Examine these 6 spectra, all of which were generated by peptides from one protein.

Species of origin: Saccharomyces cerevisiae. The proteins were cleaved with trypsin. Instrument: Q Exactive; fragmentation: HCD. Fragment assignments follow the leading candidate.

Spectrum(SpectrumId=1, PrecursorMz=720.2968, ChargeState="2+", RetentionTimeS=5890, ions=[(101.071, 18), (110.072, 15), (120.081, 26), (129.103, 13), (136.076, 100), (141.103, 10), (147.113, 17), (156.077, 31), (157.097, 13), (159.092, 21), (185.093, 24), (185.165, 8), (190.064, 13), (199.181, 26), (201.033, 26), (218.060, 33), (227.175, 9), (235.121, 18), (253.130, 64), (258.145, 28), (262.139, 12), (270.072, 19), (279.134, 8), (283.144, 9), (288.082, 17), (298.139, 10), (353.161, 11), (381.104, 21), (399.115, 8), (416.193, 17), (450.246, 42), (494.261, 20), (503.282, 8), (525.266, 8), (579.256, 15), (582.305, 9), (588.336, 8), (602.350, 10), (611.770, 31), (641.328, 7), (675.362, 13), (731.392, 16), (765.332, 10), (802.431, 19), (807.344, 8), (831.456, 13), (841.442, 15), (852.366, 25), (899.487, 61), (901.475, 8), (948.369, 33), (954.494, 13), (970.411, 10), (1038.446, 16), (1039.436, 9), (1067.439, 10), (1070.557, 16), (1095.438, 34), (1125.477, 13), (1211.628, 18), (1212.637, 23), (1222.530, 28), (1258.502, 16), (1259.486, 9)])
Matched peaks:
| m/z | ion |
|---|---|
| 110.072 | H immonium |
| 136.076 | Y immonium |
| 156.077 | y1 |
| 159.092 | W immonium |
| 190.064 | a2 |
| 218.060 | b2 |
| 235.121 | y2-H2O |
| 253.130 | y2 |
| 416.193 | y3 |
| 579.256 | y4 |
| 611.770 | y9++ |
| 765.332 | y5 |
| 807.344 | internal PSWSWY |
| 852.366 | y6 |
| 1038.446 | y7 |
| 1125.477 | y8 |
| 1222.530 | y9 |
Best candidate: GC[+57.0215]PSWSWYYPH
Chance of being right: 0.99
Could also be: none found

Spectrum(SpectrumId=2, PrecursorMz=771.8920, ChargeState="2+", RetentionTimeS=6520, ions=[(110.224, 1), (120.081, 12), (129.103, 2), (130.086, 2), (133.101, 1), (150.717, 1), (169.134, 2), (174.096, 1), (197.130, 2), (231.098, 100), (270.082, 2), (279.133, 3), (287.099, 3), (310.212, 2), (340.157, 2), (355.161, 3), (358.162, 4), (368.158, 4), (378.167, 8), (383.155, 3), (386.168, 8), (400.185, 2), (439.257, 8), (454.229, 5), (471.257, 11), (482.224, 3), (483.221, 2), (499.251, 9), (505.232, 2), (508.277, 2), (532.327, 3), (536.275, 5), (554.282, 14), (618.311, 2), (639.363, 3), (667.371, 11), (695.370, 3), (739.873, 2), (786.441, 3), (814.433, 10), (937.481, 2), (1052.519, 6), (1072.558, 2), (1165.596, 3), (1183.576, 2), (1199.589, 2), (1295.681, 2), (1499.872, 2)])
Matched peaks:
| m/z | ion |
|---|---|
| 120.081 | F immonium |
| 129.103 | a2 |
| 169.134 | internal PV-CO |
| 197.130 | internal PV |
| 231.098 | y2 |
| 287.099 | internal GND |
| 310.212 | internal IPV |
| 358.162 | internal LED |
| 368.158 | b4-H2O |
| 378.167 | y3 |
| 386.168 | b4 |
| 400.185 | internal GNDI |
| 439.257 | internal PVLE |
| 471.257 | a5 |
| 482.224 | b5-NH3 |
| 499.251 | b5 |
| 505.232 | internal EDLF |
| 554.282 | internal PVLED |
| 695.370 | b7 |
| 937.481 | b9 |
| 1052.519 | b10 |
| 1165.596 | b11 |
Best candidate: VGNDIPVLEDLFPD
Chance of being right: 0.99
Could also be: none found

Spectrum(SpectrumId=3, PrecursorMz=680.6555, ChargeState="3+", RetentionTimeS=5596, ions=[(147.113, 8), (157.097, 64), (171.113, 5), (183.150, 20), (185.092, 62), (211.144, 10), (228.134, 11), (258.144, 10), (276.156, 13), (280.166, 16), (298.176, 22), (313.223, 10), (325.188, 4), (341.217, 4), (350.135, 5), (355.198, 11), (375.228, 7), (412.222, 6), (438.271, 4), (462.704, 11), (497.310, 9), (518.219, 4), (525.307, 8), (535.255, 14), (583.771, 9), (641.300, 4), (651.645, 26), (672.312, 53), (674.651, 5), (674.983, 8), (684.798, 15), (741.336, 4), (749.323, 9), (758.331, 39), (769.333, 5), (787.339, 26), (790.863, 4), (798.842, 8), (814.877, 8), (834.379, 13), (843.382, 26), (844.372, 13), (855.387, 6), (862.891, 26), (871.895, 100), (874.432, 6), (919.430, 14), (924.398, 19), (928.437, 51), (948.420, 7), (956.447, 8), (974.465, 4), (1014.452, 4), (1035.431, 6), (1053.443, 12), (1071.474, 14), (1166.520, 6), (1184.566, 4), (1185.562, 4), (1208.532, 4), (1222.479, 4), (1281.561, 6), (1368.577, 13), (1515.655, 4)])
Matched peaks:
| m/z | ion |
|---|---|
| 147.113 | y1 |
| 157.097 | a2 |
| 171.113 | internal LG |
| 183.150 | internal PL-CO |
| 185.092 | b2 |
| 211.144 | internal PL |
| 228.134 | internal LGG |
| 258.144 | y2-H2O |
| 276.156 | y2 |
| 280.166 | b3-H2O |
| 298.176 | b3 |
| 325.188 | internal PLGG |
| 341.217 | internal LGGI |
| 350.135 | internal FSD |
| 355.198 | b4 |
| 375.228 | y3 |
| 412.222 | b5 |
| 438.271 | internal PLGGI |
| 462.704 | y7++ |
| 497.310 | a6 |
| 525.307 | b6 |
| 535.255 | y4 |
| 583.771 | y9++ |
| 651.645 | y17+++ |
| 672.312 | y5 |
| 674.651 | prec-H2O+++ |
| 674.983 | prec-NH3+++ |
| 684.798 | y11++ |
| 749.323 | y12-H2O++ |
| 758.331 | y12++ |
| 769.333 | y6-H2O |
| 787.339 | y6 |
| 814.877 | y13++ |
| 834.379 | y14-H2O++ |
| 843.382 | y14++ |
| 862.891 | y15-H2O++ |
| 871.895 | y15++ |
| 874.432 | b9 |
| 919.430 | y16-H2O++ |
| 924.398 | y7 |
| 928.437 | y16++ |
| 1035.431 | y8-H2O |
| 1053.443 | y8 |
| 1166.520 | y9 |
| 1281.561 | y10 |
| 1368.577 | y11 |
| 1515.655 | y12 |
Best candidate: SPLGGIFSDIEHN[+0.9840]HC[+57.0215]VEK
Chance of being right: 0.99
Could also be: none found

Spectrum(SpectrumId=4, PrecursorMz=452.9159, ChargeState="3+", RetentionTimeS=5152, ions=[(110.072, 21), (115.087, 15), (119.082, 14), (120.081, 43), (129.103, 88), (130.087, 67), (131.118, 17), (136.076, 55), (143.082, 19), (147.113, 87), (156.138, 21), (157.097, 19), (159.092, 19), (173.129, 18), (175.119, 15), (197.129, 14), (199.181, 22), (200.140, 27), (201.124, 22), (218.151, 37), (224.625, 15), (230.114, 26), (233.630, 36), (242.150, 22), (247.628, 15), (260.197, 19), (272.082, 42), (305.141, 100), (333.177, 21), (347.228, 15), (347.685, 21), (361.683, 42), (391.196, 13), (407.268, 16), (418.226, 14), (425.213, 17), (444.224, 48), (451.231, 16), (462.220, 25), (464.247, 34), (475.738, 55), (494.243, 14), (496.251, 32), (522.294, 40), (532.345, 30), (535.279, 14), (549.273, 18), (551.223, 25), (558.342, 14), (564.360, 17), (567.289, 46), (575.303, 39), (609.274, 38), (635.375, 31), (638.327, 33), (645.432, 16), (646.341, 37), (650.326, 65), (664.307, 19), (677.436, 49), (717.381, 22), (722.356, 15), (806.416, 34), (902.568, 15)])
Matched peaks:
| m/z | ion |
|---|---|
| 110.072 | H immonium |
| 120.081 | F immonium |
| 129.103 | y1-H2O |
| 130.087 | y1-NH3 |
| 147.113 | y1 |
| 247.628 | b4++ |
| 260.197 | y2 |
| 305.141 | b5++ |
| 361.683 | b6++ |
| 407.268 | y3 |
| 418.226 | b7++ |
| 475.738 | b8++ |
| 494.243 | b4 |
| 522.294 | y4 |
| 549.273 | b9++ |
| 609.274 | b5 |
| 635.375 | y5 |
| 722.356 | b6 |
Best candidate: ERAHDLLN[+0.9840]FIK
Chance of being right: 0.99
Could also be: none found

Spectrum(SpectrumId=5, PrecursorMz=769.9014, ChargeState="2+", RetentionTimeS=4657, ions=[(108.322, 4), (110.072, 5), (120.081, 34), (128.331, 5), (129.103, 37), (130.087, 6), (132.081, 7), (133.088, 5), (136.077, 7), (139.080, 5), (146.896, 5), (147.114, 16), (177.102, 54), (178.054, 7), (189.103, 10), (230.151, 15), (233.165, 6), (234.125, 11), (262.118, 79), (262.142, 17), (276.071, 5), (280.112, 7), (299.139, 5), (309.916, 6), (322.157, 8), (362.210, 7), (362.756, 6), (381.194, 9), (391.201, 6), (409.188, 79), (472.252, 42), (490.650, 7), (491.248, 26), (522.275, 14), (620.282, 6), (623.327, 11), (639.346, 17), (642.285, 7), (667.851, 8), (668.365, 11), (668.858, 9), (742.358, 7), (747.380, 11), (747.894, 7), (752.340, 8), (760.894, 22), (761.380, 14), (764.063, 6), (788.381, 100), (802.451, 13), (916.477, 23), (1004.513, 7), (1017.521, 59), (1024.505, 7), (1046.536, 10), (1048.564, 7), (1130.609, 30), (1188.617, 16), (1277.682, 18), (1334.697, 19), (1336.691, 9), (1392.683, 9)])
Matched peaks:
| m/z | ion |
|---|---|
| 120.081 | F immonium |
| 129.103 | y1-H2O |
| 130.087 | y1-NH3 |
| 147.114 | y1 |
| 177.102 | a1 |
| 230.151 | internal TK |
| 234.125 | a2 |
| 262.118 | b2 |
| 262.142 | y2 |
| 362.210 | internal FIT |
| 381.194 | a3 |
| 409.188 | b3 |
| 491.248 | y4 |
| 522.275 | b4 |
| 620.282 | y5 |
| 623.327 | b5 |
| 639.346 | y11++ |
| 667.851 | y12++ |
| 760.894 | prec-H2O++ |
| 761.380 | prec-NH3++ |
| 788.381 | y7 |
| 916.477 | y8 |
| 1017.521 | y9 |
| 1048.564 | b9 |
| 1130.609 | y10 |
| 1277.682 | y11 |
| 1334.697 | y12 |
| 1392.683 | b12 |
Best candidate: [+57.0215]-FGFITKPAETQDK
Chance of being right: 0.85
Could also be: none found

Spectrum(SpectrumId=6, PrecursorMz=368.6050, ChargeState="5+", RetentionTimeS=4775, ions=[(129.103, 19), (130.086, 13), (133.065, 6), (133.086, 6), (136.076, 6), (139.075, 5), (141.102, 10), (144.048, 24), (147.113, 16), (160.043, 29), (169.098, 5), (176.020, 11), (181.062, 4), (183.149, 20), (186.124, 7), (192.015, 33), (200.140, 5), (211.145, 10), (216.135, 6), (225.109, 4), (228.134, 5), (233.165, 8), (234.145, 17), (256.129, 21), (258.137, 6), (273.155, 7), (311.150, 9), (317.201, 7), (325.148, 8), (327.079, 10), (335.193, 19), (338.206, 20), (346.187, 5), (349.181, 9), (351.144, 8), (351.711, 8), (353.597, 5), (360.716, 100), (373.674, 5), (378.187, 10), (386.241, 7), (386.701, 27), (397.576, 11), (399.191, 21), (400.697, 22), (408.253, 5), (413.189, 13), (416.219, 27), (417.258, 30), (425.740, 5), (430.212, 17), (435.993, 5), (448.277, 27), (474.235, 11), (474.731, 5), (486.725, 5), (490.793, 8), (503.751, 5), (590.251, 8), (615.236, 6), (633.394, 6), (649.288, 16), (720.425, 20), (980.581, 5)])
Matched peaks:
| m/z | ion |
|---|---|
| 129.103 | y1-H2O |
| 130.086 | y1-NH3 |
| 147.113 | y1 |
| 183.149 | internal PL-CO |
| 211.145 | internal PL |
| 216.135 | y2-H2O |
| 234.145 | y2 |
| 273.155 | internal SK[+57.0215] |
| 317.201 | y5++ |
| 325.148 | b5++ |
| 335.193 | y3 |
| 351.711 | y6-H2O++ |
| 360.716 | y6++ |
| 373.674 | b6++ |
| 386.241 | internal LSK[+57.0215] |
| 397.576 | y10+++ |
| 408.253 | y7-H2O++ |
| 417.258 | y7++ |
| 430.212 | b7++ |
| 448.277 | y4 |
| 490.793 | y8++ |
| 503.751 | b8++ |
| 633.394 | y5 |
| 649.288 | b5 |
| 720.425 | y6 |
| 980.581 | y8 |
Best candidate: NM[+15.9949]HLHPLFLSK[+57.0215]ITSK
Chance of being right: 0.85
Could also be: none found

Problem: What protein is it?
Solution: 5'-3' exoribonuclease 1 (XRN1, P22147).